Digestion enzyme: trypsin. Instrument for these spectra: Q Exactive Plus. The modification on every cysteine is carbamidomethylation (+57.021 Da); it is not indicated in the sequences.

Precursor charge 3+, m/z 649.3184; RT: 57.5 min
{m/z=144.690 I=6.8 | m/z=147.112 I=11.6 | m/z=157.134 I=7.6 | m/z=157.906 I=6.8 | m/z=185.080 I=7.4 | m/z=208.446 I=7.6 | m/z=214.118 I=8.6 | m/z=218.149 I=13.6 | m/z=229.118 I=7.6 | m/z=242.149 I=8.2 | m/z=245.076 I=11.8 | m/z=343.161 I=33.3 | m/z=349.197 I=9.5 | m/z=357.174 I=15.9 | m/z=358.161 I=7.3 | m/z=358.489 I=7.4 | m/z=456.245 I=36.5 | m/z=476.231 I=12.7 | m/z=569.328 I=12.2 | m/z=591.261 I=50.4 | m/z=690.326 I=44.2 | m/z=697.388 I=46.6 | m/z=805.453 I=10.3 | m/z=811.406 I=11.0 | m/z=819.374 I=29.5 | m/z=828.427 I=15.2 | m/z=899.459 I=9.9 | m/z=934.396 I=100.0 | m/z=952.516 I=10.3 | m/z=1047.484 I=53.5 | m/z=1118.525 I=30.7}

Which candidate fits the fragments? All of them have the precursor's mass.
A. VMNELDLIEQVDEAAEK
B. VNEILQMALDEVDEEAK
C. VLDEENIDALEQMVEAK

B (VNEILQMALDEVDEEAK). b and y ions matched: 1 for A, 16 for B and 2 for C.

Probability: 99%
Matched peaks:
| m/z | ion |
|---|---|
| 147.112 | y1+ |
| 214.118 | b2+ |
| 218.149 | y2+ |
| 229.118 | internal-LD |
| 242.149 | internal-LQ |
| 245.076 | internal-DE |
| 343.161 | b3+ |
| 357.174 | internal-NEI |
| 358.161 | internal-LDE |
| 456.245 | b4+ |
| 476.231 | y4+ |
| 569.328 | b5+ |
| 591.261 | y5+ |
| 690.326 | y6+ |
| 697.388 | b6+ |
| 811.406 | b7-NH3+ |
| 819.374 | y7+ |
| 828.427 | b7+ |
| 899.459 | b8+ |
| 934.396 | y8+ |
| 1047.484 | y9+ |
| 1118.525 | y10+ |